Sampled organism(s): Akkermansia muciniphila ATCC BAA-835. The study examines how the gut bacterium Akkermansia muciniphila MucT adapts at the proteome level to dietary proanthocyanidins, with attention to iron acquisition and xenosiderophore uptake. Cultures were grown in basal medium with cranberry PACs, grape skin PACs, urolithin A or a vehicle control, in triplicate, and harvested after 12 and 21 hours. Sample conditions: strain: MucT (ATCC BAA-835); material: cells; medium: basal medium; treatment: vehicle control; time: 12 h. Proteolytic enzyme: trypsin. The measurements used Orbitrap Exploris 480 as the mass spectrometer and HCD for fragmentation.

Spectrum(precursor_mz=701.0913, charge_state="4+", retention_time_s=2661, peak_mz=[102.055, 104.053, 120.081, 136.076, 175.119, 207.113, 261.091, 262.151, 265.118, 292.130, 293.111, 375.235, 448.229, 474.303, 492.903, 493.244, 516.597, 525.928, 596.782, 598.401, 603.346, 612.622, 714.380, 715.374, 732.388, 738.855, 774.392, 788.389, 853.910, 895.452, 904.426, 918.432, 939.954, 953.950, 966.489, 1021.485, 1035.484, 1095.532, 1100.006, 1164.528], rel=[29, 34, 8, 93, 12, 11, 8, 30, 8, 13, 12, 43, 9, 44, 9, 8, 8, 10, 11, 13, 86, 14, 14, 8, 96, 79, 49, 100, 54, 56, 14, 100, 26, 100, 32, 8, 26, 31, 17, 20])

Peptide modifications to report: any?
Nope.

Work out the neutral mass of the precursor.
The m/z less the proton mass (1.00728), all multiplied by 4, is 2800.336 Da.

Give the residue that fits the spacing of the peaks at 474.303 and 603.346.
The spacing comes out at 129.043. That corresponds to glutamate (E), residue mass 129.043.

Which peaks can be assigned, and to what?
y_1 +R 175.119
y_2 +S 262.151
y_3 +L 375.235
y_4 +V 474.303
y_5 +E 603.346
y_6 +E 732.388
y_7 +Y 895.452
y_7(2+) 448.229
y_8 +A 966.489
y_9 +E 1095.532
b_9(2+) 596.782
b_12(2+) +LGN 738.855
b_12(3+) 492.903
b_13(2+) +V 788.389
b_13(3+) 525.928
b_14(2+) +M 853.910
b_15(2+) +E 918.432
b_15(3+) 612.622
b_16(2+) +A 953.950
b_17(2+) +Y 1035.484
b_18(2+) +E 1100.006
b_19(2+) +E 1164.528
y_6-H2O 714.380
int. ME 261.091
int. YE-CO 265.118
int. YE 293.111
immonium E 102.055
immonium M 104.053
immonium F 120.081
immonium Y 136.076

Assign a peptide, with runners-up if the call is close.
* MDKDRFRQDLGNVMEAYEEVLSR | confident, 99%

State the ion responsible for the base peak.
m/z 918.432, ion b_15(2+), the first 15 residues (MDKDRFRQDLGNVME), charge 2+.